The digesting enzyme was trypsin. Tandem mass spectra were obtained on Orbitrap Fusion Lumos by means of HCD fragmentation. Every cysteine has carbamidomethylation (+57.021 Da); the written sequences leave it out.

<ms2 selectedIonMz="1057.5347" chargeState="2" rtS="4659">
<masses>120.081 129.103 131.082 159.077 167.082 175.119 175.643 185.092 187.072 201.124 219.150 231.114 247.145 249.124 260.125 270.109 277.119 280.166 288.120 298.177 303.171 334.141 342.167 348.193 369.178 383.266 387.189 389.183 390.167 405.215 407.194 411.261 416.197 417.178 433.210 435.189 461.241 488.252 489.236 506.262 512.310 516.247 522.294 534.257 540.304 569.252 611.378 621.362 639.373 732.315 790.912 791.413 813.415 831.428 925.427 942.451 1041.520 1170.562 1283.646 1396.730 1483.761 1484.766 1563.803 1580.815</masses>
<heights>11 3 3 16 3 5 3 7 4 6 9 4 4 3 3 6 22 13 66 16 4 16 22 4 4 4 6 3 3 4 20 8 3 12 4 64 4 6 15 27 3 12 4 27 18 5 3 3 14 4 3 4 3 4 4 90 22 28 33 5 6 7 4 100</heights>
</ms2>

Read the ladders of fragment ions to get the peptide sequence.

Precursor m/z = 1057.5347, charge = 2+, neutral mass = 2113.055 Da.

Take water plus a proton (19.018) as the start and read the y series from the C-terminus:
y1 175.119: +156.101 = R
y(n) 569.252: +394.133 = a gap that this step does not resolve
y(n) 732.315: +163.063 = Y
y(n) 942.451: +210.136 = a gap that fits L/I + P (order open)
y(n) 1041.520: +99.069 = V
y(n) 1170.562: +129.042 = E
y(n) 1283.646: +113.084 = L/I
y(n) 1396.730: +113.084 = L/I
y(n) 1483.761: +87.031 = S
y(n) 1580.815: +97.054 = P
What is left from the last y ion to MH+: 533.25 = a gap that this step does not resolve

Series: b; read from: N-terminus; start: a proton (1.007):
b2 159.077: +158.070 = a gap that fits A + S, or G + T (order open)
b3 288.120: +129.043 = E
b4 435.189: +147.069 = F
b5 534.257: +99.068 = V
b(n) 831.428: +297.171 = a gap that this step does not resolve

So far the sequence reads [158.070]EFVPSLLEV[210.136]Y[394.133]R, with masses in place of the unread parts. Each L may be isoleucine.

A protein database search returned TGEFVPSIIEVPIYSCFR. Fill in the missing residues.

TG weighs 158.069, for the gap of 158.070.
PI weighs 210.137, for the gap of 210.136.
SC(+57.02)F weighs 394.131, for the gap of 394.133.
Whole peptide: calculated 2113.055 Da, measured 2113.055.

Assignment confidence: very strong, 99%
Matched peaks: {"y(13)": 1580.82, "y(7)": 942.45, "b(3)": 288.12, "b(4)": 435.19, "y(10)": 1283.65, "y(9)": 1170.56, "b(5)": 534.26, "a(5)": 506.26, "y(8)": 1041.52, "internal EF": 277.12, "a(4)": 407.19, "internal PSIIE": 540.30, "b(2)": 159.08, "internal GEF": 334.14, "internal PSI": 298.18, "internal PSIIEV": 639.37, "internal PSI-H2O": 280.17, "b(4)-H2O": 417.18, "b(5)-H2O": 516.25, "imm. F": 120.08, "internal FV-CO": 219.15, "internal PSII": 411.26, "internal PS": 185.09, "y(12) isotope": 1484.77, "y(12)": 1483.76, "internal SI": 201.12, "b(3)-H2O": 270.11, "y(11)": 1396.73, "y(4)": 569.25, "y(1)": 175.12, "y(5)": 732.32, "y(13)++ isotope": 791.41, "y(7)-NH3": 925.43, "y(13)-NH3": 1563.80, "internal FV": 247.15, "internal GEFV": 433.21, "internal PIYS": 461.24, "internal GE": 187.07, "b(8)": 831.43, "a(2)": 131.08, "b(8)-H2O": 813.42, "y(13)++": 790.91, "a(3)": 260.13, "internal PS-H2O": 167.08, "internal EF-CO": 249.12}